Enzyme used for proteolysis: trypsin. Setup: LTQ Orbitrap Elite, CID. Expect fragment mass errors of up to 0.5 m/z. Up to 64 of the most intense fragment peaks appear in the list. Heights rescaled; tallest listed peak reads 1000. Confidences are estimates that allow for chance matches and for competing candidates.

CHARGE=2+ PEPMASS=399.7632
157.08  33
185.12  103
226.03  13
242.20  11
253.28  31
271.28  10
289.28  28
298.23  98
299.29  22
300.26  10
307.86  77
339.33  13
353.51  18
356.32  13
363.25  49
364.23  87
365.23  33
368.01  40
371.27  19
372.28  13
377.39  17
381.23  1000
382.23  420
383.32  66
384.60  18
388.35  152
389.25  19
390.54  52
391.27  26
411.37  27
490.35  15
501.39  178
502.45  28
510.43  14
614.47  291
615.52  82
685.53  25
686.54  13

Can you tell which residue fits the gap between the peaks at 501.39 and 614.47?
Peak-to-peak difference 113.08; matches leucine or isoleucine (L/I), residue mass 113.08.

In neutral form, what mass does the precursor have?
The neutral mass is 797.512 Da, from (m/z − 1.00728) × 2.

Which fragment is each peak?
289.28 is y2 +NR, 388.35 is y3 +V, 501.39 is y4 +L, 614.47 is y5 +I, 307.86 is y5++, 685.53 is y6 +A, 185.12 is b2 +IA, 298.23 is b3 +I, 411.37 is b4 +L, 510.43 is b5 +V, 389.25 is y3 M+1, 502.45 is y4 M+1, 615.52 is y5 M+1, 686.54 is y6 M+1

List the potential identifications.
IAILVNR
Match confidence: 99%
Close rivals: none

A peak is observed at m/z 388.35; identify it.
m/z 388.35 corresponds to y3, i.e. the last 3 residues (VNR), charge 1+.

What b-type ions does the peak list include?
b2, b3, b4 and b5.